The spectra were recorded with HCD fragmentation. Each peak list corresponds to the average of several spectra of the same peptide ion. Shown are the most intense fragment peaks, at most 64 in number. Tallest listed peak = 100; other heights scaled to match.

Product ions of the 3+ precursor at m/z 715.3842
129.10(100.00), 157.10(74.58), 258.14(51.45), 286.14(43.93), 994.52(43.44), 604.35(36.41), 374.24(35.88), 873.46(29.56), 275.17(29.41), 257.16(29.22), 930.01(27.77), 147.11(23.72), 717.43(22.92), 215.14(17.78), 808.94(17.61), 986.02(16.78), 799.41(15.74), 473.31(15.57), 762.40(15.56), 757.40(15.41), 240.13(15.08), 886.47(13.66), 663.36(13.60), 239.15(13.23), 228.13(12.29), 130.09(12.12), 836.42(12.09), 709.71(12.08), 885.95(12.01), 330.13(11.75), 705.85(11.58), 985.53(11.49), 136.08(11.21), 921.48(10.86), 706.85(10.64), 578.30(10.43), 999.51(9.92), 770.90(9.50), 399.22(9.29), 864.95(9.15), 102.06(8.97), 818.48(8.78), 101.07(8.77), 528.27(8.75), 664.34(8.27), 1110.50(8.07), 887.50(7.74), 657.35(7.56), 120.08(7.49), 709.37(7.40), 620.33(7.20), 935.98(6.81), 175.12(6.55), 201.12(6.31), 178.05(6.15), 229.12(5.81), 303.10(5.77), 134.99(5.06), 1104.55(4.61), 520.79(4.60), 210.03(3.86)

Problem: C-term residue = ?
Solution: Lysine (K).

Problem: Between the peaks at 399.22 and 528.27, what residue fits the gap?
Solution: With a residue mass of 129.04, glutamate (E) matches the gap of 129.05.

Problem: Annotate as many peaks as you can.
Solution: 147.11 (y1), 275.17 (y2), 374.24 (y3), 473.31 (y4), 604.35 (y5), 717.43 (y6), 818.48 (y7), 808.94 (y14(2+)), 873.46 (y15(2+)), 930.01 (y16(2+)), 620.33 (y16(3+)), 994.52 (y17(2+)), 663.36 (y17(3+)), 157.10 (b2), 286.14 (b3), 399.22 (b4), 528.27 (b5), 520.79 (b9(2+)), 578.30 (b10(2+)), 770.90 (b14(2+)), 836.42 (b15(2+)), 885.95 (b16(2+)), 999.51 (b18(2+)), 130.09 (y1-NH3), 257.16 (y2-H2O), 864.95 (y15-NH3(2+)), 921.48 (y16-NH3(2+)), 985.53 (y17-H2O(2+)), 986.02 (y17-NH3(2+)), 705.85 (b13-NH3(2+)), 762.40 (b14-NH3(2+)), 129.10 (a2), 258.14 (a3), 709.37 (prec-H2O(3+)), 709.71 (prec-NH3(3+)), 201.12 (VE-CO internal), 215.14 (TI internal), 228.13 (VQ internal), 229.12 (VE internal), 101.07 (Imm-Q), 102.06 (Imm-E), 886.47 (b16(2+) iso1)

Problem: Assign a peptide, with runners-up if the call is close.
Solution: GVELEIRKDDGNTIMVVQK
Estimated probability: 0.99